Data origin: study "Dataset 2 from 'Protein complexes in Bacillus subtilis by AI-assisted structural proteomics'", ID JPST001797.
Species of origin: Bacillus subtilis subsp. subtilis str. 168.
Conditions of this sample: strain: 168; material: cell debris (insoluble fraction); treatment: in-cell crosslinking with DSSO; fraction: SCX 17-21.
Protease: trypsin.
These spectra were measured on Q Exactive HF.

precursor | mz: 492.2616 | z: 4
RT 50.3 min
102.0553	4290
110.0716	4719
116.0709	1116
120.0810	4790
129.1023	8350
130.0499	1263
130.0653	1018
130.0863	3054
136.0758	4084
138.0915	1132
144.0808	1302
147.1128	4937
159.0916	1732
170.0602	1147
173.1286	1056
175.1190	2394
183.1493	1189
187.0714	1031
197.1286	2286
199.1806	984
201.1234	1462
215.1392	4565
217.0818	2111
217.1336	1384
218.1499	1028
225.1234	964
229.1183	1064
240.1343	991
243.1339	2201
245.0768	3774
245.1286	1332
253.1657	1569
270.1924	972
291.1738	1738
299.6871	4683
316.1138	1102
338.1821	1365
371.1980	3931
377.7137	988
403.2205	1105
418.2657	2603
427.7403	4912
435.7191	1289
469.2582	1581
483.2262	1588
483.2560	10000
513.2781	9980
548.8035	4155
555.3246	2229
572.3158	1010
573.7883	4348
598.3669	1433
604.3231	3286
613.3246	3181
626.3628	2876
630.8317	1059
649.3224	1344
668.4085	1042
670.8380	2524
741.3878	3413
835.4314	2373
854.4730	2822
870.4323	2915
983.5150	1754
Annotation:
imm. E: 102.06
imm. H: 110.07
y1-H2O: 129.10
y1-NH3: 130.09
y1: 147.11
internal EG: 187.07
internal TL-H2O: 197.13
y4-NH3^2+: 201.12
internal TL: 215.14
internal DE-CO: 217.08
internal EL-H2O: 225.12
internal ID: 229.12
internal EL: 243.13
internal DE: 245.08
b2-NH3: 253.17
b2: 270.19
internal EGE: 316.11
b6^2+: 371.20
y4: 418.27
y8^2+: 427.74
b7^2+: 435.72
b8-H2O^2+: 483.26
b4: 513.28
y10^2+: 548.80
y5: 555.32
a5: 598.37
y11-H2O^2+: 604.32
y11^2+: 613.32
b5: 626.36
y6: 668.41
y12^2+: 670.84
b6: 741.39
y8: 854.47
b7: 870.43
b8: 983.52
Proposed sequence: IRENIDELEGEIHGTLK, 0.99
PTMs: none
Formula: C84H140N24O30
Calculated mass: 1965.0167 Da
Error: +0.3 ppm
Share of listed intensity explained: 69%
Backbone bonds with an ion: 11 of 16
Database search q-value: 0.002
Taxon: Bacillus subtilis